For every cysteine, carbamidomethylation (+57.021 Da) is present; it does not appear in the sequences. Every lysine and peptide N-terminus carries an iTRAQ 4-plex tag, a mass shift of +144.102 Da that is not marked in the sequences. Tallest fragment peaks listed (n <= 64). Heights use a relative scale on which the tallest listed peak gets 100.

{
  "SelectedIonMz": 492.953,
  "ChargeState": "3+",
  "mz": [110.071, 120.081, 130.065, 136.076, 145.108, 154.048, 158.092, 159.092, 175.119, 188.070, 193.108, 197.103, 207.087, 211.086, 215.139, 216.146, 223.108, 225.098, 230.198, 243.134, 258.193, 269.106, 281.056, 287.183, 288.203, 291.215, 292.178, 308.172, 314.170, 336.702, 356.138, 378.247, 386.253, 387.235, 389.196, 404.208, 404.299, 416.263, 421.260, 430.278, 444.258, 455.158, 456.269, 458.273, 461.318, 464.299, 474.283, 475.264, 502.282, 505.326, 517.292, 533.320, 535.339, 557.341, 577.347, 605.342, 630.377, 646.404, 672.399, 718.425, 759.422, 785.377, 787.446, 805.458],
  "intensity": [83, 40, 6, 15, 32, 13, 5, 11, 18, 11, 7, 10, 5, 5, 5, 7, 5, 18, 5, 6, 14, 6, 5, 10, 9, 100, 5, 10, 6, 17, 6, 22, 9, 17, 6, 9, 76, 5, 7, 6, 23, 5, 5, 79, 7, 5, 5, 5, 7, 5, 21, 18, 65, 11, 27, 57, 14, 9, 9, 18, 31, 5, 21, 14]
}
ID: LEAFISHMLK (confidence 0.99)
Explained intensity: 65% | Bonds covered: 9 of 9 | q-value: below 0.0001 | Protein's organism: Mus musculus | Measured neutral mass: 1475.837 Da | Residues the ladder does not order: none
Identified fragments:
291.215 y1
110.071 immonium H
458.273 b3
404.299 y2
535.339 y3
605.342 b4
120.081 immonium F
145.108 tag ion
577.347 a4
787.446 b6-H2O
225.098 internal SH
718.425 b5
336.702 y4(2+)
387.235 b2
258.193 b1
805.458 b6
197.103 internal SH-CO
672.399 y4
269.106 internal HM
356.138 internal SHM
430.278 a3
230.198 a1
207.087 internal SH-H2O

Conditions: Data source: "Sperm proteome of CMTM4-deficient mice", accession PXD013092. This one is from Mus musculus. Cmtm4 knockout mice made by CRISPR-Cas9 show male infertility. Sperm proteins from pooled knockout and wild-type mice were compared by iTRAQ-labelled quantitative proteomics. Recorded for this sample: material: sperm; itraq mix: Cmtm4 knockout and wild type. Proteins were digested with trypsin. MS instrument: Q Exactive.